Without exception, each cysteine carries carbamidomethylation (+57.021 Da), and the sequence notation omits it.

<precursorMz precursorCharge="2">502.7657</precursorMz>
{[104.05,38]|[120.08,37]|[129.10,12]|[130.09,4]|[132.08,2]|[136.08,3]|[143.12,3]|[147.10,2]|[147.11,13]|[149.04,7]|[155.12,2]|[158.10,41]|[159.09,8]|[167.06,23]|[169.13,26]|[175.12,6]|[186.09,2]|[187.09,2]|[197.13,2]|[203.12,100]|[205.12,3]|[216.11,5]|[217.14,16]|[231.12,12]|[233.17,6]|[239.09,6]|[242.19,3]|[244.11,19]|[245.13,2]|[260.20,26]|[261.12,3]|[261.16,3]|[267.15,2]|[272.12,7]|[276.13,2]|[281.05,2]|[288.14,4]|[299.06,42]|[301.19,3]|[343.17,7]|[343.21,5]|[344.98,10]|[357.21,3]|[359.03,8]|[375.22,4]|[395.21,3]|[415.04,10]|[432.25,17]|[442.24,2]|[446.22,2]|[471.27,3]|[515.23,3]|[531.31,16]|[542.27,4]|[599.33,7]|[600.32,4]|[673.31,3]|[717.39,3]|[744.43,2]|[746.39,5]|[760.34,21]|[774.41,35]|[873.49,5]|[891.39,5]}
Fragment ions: 147.11 = y1+; 260.20 = y2+; 375.22 = y3+; 432.25 = y4+; 531.31 = y5+; 717.39 = y6+; 774.41 = y7+; 231.12 = b2+; 288.14 = b3+; 129.10 = y1-H2O+; 130.09 = y1-NH3+; 242.19 = y2-H2O+; 357.21 = y3-H2O+; 203.12 = a2+; 216.11 = internal GW-CO; 244.11 = internal GW; 272.12 = internal VGD; 343.17 = internal VGW; 104.05 = imm. M; 159.09 = imm. W
Likeliest peptide: MVGWVGDLK (confidence 99%)
Chemical formula: C46H73N11O12S
Calculated monoisotopic mass: 1003.5161 Da
Explained intensity: 49%
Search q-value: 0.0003
Taxon: Chlamydomonas reinhardtii
Neutral mass: 1003.517 Da
Cleavage: one end was not made by the enzyme

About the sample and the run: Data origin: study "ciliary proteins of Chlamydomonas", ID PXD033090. Species sampled: Chlamydomonas reinhardtii. Recorded for this sample: strain: 21gr (CC-1690, mt+); genotype: wild type; material: cilia. Proteolytic enzyme: trypsin. Instrument = Q Exactive HF; fragmentation = HCD.